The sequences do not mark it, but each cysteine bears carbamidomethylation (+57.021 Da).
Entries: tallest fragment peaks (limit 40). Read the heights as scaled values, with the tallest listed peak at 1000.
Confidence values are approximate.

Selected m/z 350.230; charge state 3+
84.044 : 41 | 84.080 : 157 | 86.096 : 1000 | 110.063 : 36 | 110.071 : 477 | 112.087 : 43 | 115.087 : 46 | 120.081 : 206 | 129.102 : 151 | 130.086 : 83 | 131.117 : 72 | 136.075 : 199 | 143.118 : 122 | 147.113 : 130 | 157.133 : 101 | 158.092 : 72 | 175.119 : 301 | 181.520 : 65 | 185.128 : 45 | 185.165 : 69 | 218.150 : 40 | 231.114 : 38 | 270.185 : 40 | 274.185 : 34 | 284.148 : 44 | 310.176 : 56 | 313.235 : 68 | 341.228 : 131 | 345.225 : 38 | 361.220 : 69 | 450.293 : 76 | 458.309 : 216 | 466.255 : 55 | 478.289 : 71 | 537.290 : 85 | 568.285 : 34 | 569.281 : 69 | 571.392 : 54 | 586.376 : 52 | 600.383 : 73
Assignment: RLAHLGLLR 98%
PTMs: none
Molecular formula: C47H85N17O10
Monoisotopic mass: 1047.6665 Da
Share of listed intensity explained: 56%
Measured neutral mass: 1047.668 Da
Stretches of unproven order: R1-A3, G6-L8
Annotation:
- 175.12: y1
- 458.31: y4
- 571.39: y5
- 341.23: b3
- 478.29: b4
- 158.09: y1-NH3
- 313.24: a3
- 450.29: a4
- 157.13: internal LA-CO
- 185.13: internal LA
- 86.10: imm. L/I
- 110.07: imm. H
- 112.09: imm. R-NH3

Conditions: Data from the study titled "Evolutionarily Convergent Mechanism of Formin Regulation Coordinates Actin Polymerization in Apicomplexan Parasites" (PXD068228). The sample under study is from Toxoplasma gondii ME49. Recorded for this sample: strain: ME49; extract: in-gel tryptic digest. Protease: trypsin. Recorded on Orbitrap Eclipse.